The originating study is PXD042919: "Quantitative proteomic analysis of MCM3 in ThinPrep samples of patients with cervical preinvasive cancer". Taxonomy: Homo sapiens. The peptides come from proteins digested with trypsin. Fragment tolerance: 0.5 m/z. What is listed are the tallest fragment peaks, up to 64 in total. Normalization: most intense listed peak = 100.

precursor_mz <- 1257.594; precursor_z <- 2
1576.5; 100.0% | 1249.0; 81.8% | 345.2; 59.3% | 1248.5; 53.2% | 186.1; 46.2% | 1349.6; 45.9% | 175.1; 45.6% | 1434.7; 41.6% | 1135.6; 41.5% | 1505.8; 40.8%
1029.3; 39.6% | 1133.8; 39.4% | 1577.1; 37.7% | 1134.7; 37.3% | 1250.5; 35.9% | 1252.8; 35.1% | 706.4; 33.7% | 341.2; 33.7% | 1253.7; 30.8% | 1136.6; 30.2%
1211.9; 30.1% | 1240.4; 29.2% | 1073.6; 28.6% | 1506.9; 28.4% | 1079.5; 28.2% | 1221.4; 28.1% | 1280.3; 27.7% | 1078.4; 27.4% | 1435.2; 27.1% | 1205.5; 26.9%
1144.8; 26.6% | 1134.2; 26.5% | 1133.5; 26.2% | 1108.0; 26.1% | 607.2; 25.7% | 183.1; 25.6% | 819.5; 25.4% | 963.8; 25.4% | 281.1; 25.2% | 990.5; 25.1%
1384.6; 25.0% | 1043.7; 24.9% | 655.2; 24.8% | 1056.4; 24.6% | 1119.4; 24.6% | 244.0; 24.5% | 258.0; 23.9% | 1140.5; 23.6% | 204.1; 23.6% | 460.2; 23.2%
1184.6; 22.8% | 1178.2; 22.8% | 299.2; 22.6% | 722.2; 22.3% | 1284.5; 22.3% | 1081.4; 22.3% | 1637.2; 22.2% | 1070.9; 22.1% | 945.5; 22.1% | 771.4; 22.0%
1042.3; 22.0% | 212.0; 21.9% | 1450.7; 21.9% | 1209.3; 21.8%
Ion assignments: 175.1: y(1) +R; 345.2: y(3) +GL; 607.2: y(5) +FD; 706.4: y(6) +V; 819.5: y(7) +L; 1135.6: y(10) +TSK; 1250.5: y(11) +D; 1349.6: y(12) +V; 1450.7: y(13) +T; 963.8: y(16)++ +C(cam)EW; 341.2: b(3)-H2O; 460.2: b(4) or y(4); 1248.5: prec-H2O++; 1136.6: y(10) M+1
Best hit: ETQTEC(cam)EWTVDTSKLVFDGLR
Match probability: 99%
Chemical formula: C108H168N28O39S
Calculated monoisotopic mass: 2513.1744 Da
Share of listed intensity explained: 25%
Backbone bonds with an ion: 10 of 20
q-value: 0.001
Protein match: Desmoplakin (DSP, P15924)
Protein's organism: Homo sapiens
Precursor neutral mass: 2513.173 Da